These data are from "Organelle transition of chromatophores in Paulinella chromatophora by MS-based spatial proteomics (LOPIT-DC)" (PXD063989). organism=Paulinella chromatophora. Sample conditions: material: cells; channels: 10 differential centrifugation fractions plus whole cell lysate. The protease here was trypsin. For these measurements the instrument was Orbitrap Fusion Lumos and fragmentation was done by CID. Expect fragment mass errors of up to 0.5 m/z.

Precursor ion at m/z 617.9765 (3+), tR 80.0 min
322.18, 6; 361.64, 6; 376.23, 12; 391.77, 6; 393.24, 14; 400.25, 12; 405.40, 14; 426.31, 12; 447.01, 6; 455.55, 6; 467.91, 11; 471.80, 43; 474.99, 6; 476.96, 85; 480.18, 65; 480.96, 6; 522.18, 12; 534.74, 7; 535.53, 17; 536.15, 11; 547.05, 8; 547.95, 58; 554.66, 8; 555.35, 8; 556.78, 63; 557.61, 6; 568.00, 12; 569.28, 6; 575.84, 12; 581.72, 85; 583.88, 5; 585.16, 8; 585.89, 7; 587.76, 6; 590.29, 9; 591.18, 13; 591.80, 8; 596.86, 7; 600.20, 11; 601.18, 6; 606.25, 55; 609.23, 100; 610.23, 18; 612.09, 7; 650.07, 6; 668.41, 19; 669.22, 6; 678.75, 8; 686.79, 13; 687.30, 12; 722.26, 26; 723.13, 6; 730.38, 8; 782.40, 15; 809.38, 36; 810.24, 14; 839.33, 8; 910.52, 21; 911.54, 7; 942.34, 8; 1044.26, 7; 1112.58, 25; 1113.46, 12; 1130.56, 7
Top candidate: [+229.1629]-LPDLNC[+57.0215]TSIESAM[+15.9949]R - 0.99
PTMs: a TMT 6/10/11-plex tag on the N-terminus, carbamidomethylation on C6 and oxidation on M13
Molecular formula: C73[13C]4H131N20[15N]O27S2
Monoisotopic mass: 1850.9069 Da
Matched intensity: 54%
Bond coverage: 11 of 13
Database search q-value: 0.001
From protein: Large ribosomal subunit protein uL11c (rpl11, B1X4C9)
Position in protein: 113-126
Order not shown by the fragments: L1-D3
Matched peaks: y2 322.18 | y6(2+) 361.64 | y3-NH3 376.23 | y3 393.24 | y7(2+) 405.40 | b6(2+) 471.80 | y4 480.18 | b7(2+) 522.18 | y9(2+) 535.53 | b3 555.35 | b8-H2O(2+) 556.78 | y5-H2O 591.18 | y5 609.23 | y5 M+1 610.23 | b4 668.41 | b4 M+1 669.22 | b10(2+) 686.79 | y6 722.26 | y6 M+1 723.13 | b11(2+) 730.38 | b5 782.40 | y7 809.38 | y7 M+1 810.24 | b13(2+) 839.33 | y8 910.52 | y8 M+1 911.54 | b6 942.34 | b8-H2O 1112.58 | b8-H2O M+1 1113.46 | b8 1130.56